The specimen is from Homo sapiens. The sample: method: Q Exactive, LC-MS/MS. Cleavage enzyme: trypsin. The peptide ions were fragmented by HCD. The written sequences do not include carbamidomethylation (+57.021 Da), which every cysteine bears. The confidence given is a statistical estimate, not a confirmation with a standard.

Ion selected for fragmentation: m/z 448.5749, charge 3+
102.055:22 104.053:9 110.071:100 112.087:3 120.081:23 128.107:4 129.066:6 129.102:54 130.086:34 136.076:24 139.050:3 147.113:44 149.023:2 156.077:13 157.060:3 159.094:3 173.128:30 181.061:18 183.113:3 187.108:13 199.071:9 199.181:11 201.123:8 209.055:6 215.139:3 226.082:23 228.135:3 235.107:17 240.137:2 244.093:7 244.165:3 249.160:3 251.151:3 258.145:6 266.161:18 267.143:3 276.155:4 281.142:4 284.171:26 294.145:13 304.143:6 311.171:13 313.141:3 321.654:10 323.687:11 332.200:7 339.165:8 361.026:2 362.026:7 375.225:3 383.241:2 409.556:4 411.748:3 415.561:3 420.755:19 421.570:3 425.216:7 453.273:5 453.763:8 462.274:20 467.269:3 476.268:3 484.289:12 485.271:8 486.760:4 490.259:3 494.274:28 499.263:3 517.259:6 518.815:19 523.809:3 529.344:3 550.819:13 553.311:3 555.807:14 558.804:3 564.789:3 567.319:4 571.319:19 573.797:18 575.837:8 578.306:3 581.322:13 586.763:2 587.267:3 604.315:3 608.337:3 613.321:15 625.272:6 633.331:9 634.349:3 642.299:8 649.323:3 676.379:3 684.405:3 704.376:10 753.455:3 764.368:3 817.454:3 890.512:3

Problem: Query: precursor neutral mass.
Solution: Computed: 1342.703 Da. Method: (m/z − 1.00728) × 3.

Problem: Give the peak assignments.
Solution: y1 at 147.113, y2 at 284.171, y4 at 484.289, y5 at 571.319, y6 at 684.405, y7^2+ at 420.755, y8^2+ at 494.274, y9^2+ at 550.819, b2 at 244.093, y1-H2O at 129.102, y1-NH3 at 130.086, y2-H2O at 266.161, y2-NH3 at 267.143, y5-H2O at 553.311, y7-H2O^2+ at 411.748, y8-CH4SO^2+ at 462.274, y8-H2O^2+ at 485.271, y9-CH4SO^2+ at 518.815, b2-H2O at 226.082, b3-H2O at 339.165, b5-H2O at 642.299, b5-H2O^2+ at 321.654, a1 at 102.055, int LS-CO at 173.128, int LS-H2O at 183.113, int LS at 201.123, int NI at 228.135, int LH at 251.151, int M[Oxidation]R at 304.143, int SSLH at 425.216, imm. M at 104.053, imm. H at 110.071, imm. R-NH3 at 112.087

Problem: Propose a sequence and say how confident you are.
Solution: ENIM[Oxidation]RLSSLHK
Confidence: firm

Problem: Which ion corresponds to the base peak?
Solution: m/z 110.071 is imm. H: the immonium ion of histidine.

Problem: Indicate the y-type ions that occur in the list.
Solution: y1, y2, y4, y5, y6, y7, y8 and y9.